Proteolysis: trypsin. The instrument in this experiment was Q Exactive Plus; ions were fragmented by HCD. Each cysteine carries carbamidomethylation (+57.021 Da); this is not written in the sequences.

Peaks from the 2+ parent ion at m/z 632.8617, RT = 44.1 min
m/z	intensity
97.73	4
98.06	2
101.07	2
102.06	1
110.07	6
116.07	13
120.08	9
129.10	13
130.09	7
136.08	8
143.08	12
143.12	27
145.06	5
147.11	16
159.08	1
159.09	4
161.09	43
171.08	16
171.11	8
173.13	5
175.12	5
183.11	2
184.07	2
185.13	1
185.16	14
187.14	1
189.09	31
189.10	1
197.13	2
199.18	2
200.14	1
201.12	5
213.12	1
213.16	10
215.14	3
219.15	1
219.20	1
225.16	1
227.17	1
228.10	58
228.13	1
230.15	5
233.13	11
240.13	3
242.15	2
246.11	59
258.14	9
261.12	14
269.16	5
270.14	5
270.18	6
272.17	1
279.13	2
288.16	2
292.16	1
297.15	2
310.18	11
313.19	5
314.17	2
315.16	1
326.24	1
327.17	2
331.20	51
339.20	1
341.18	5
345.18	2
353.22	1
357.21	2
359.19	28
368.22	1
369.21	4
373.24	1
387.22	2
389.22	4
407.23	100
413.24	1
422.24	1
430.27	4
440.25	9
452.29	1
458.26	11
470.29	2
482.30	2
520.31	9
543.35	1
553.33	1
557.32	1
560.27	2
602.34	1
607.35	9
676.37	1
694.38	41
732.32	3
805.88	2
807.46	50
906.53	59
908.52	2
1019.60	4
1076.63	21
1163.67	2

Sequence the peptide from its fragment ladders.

Given a precursor m/z of 632.8617 and a charge of 2+, the neutral mass equals 1263.709 Da.

y series, read from the C-terminus, beginning at water plus a proton (19.018):
y1 147.11: +128.09 = K
y2 310.18: +163.07 = Y
y3 407.23: +97.05 = P
y4 520.31: +113.08 = L/I
y5 607.35: +87.04 = S
y6 694.38: +87.03 = S
y7 807.46: +113.08 = L/I
y8 906.53: +99.07 = V
y10 1076.63: +170.10 = a gap consistent with A + V, or G + L/I
y11 1163.67: +87.04 = S
The whole peptide (MH+) lies 101.05 above the last y ion, matching T

b series, N-terminal end first, starting from the mass of a proton (1.007):
b2 189.09: +188.08 = a gap consistent with S + T
b3 246.11: +57.02 = G
b4 359.19: +113.08 = L/I
b5 458.26: +99.07 = V

Matched to TSGIVLSSLPYK, 1263.707 Da calc. The ladders do not distinguish L from I.

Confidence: 99%
Ions assigned: y1-H2O = 129.10, y1-NH3 = 130.09, imm(Y) = 136.08, int. GI-CO = 143.12, int. SG = 145.06, y1 = 147.11, a2 = 161.09, b2-H2O = 171.08, int. GI = 171.11, int. LS-CO = 173.13, int. LS-H2O = 183.11, int. IV-CO = 185.16, b2 = 189.09, int. LS = 201.12, int. IV = 213.16, b3-H2O = 228.10, int. PY-CO = 233.13, int. SGI-H2O = 240.13, b3 = 246.11, int. SGI = 258.14, int. PY = 261.12, int. LSS-H2O = 270.14, int. GIV = 270.18, int. LSS = 288.16, y2-H2O = 292.16, y2 = 310.18, int. IVL = 326.24, a4 = 331.20, b4-H2O = 341.18, int. SGIV = 357.21, b4 = 359.19, int. VLSS = 387.22, y3-H2O = 389.22, y3 = 407.23, a5 = 430.27, b5-H2O = 440.25, b5 = 458.26, y4 = 520.31, b6-H2O = 553.33, y5 = 607.35, y6-H2O = 676.37, y6 = 694.38, y7 = 807.46, y8 = 906.53, y10 = 1076.63, y11 = 1163.67